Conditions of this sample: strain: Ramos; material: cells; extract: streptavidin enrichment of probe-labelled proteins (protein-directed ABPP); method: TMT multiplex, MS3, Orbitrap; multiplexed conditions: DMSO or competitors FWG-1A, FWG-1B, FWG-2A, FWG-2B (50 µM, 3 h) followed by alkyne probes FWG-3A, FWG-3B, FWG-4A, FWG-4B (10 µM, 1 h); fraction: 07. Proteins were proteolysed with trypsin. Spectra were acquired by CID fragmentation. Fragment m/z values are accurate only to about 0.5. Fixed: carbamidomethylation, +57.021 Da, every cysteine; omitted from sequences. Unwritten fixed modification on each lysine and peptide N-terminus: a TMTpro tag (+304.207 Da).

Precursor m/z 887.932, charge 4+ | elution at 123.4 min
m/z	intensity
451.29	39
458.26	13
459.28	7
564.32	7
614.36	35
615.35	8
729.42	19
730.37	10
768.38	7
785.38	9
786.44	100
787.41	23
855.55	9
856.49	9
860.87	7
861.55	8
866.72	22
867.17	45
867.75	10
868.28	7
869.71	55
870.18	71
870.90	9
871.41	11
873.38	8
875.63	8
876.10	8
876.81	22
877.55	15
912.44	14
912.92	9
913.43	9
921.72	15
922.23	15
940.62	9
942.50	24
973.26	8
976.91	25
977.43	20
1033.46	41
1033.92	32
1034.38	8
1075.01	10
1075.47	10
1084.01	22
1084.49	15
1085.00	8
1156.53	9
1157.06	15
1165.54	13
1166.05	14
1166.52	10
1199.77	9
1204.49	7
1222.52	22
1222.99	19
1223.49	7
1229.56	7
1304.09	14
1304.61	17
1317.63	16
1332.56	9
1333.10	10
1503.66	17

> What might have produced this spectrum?
  TM(ox)VGFGPEDDHFVAELTYNYGVGDYK | very high

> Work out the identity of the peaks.
786.44: y4, 1033.46: b16^2, 451.29: y1, 614.36: y2, 976.91: b15^2, 942.50: y6, 787.41: y4 iso1, 1222.52: b19^2, 876.81: b13^2, 1084.01: b17^2, 729.42: y3, 1166.05: b18^2, 912.44: b14^2, 1304.09: b20^2, 1333.10: b21^2, 730.37: y3 iso1, 1075.01: b17-H2O^2, 1156.53: b18-H2O^2, 615.35: y2 iso1, 768.38: y4-H2O

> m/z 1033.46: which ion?
The signal at m/z 1033.46 is annotated b16^2: the first 16 residues (TMVGFGPEDDHFVAEL), charge 2+.

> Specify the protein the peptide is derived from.
Glyoxalase domain-containing protein 4 (GLOD4, Q9HC38), residues 71 to 96.